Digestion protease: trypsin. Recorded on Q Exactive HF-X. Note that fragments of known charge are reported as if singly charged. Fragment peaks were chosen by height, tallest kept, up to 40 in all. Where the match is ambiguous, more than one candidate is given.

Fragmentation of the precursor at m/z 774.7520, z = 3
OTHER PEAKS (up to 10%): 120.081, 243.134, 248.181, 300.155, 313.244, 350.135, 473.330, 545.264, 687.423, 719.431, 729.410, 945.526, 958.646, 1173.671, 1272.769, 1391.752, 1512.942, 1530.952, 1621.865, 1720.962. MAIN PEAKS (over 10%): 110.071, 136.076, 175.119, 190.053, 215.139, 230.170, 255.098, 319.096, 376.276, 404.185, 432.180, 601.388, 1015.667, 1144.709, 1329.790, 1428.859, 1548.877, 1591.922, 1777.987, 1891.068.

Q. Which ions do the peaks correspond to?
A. y1 (376.276), y3 (601.388), y4 (958.646), y5 (1015.667), y6 (1144.709), y7 (1272.769), y8 (1329.790), y9 (1428.859), y10 (1591.922), y11 (1720.962), y12 (1777.987), y13 (1891.068), b1 (190.053), b2 (319.096), b3 (432.180), b4 (545.264), b2-CH4SO (255.098), a3 (404.185), int. EL-CO (215.139), int. EL (243.134), int. LGE (300.155), int. GEY (350.135), imm(Y) (136.076), intact tag (230.170)

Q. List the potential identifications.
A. (ac)-M(ox)ELLGEYVGQEGK(tmt)PQK(tmt)
Est. probability: 99%